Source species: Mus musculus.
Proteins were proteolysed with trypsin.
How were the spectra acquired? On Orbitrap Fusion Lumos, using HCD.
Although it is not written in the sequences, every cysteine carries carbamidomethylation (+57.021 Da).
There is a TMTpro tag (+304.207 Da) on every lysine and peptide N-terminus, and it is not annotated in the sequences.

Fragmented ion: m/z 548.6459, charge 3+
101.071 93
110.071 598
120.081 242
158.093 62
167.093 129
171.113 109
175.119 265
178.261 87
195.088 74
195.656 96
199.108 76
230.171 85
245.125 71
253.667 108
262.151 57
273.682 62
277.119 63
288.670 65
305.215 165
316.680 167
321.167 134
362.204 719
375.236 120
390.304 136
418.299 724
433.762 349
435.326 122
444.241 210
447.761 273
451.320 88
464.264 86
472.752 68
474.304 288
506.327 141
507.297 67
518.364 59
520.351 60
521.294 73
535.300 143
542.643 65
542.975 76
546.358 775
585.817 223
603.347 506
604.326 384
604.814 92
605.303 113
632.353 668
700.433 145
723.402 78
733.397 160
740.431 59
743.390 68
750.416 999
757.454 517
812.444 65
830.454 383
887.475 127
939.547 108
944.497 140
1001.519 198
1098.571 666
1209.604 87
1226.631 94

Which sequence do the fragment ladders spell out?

For precursor m/z 548.6459 and charge 3+: neutral mass 1642.916 Da.

We read the y series from the C-terminus, starting from water plus a proton (19.018):
y1 175.119: +156.101 = R
y2 262.151: +87.032 = S
y3 375.236: +113.085 = L/I
y4 474.304: +99.068 = V
y5 603.347: +129.043 = E
y6 750.416: +147.069 = F
y7 887.475: +137.059 = H
y8 944.497: +57.022 = G
y9 1001.519: +57.022 = G
y10 1098.571: +97.052 = P
y11 1226.631: +128.060 = Q
Taking the last y ion from MH+ leaves 417.29 = L/I with the terminal +304.21

The b ladder begins at 1.007 (a proton) and is read from the N-terminus:
b1 418.299: +417.292 = L/I with the terminal +304.21
b2 546.358: +128.059 = Q
b4 700.433: +154.075 = a gap that could be G + P
b5 757.454: +57.021 = G

The matched sequence, IQPGGHFEVLSR, has a theoretical mass of 1642.912 Da. The steps do not tell L from I, so the letters chosen there are not shown by the ladders.

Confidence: firm, 99%
Fragment assignments:
101.071  immonium Q
110.071  immonium H
120.081  immonium F
158.093  y1-NH3
167.093  int. GH-CO
175.119  y1
195.088  int. GH
245.125  y2-NH3
262.151  y2
277.119  int. FE
305.215  cleaved tag
375.236  y3
390.304  a1
418.299  b1
444.241  y7++
447.761  b6++
472.752  y8++
474.304  y4
518.364  a2
521.294  b7++
542.643  parent-H2O+++
542.975  parent-NH3+++
546.358  b2
585.817  b8++
603.347  y5
604.814  y11-H2O++
605.303  y11-NH3++
700.433  b4
740.431  b5-NH3
750.416  y6
757.454  b5
887.475  y7
944.497  y8
1001.519  y9
1098.571  y10
1209.604  y11-NH3
1226.631  y11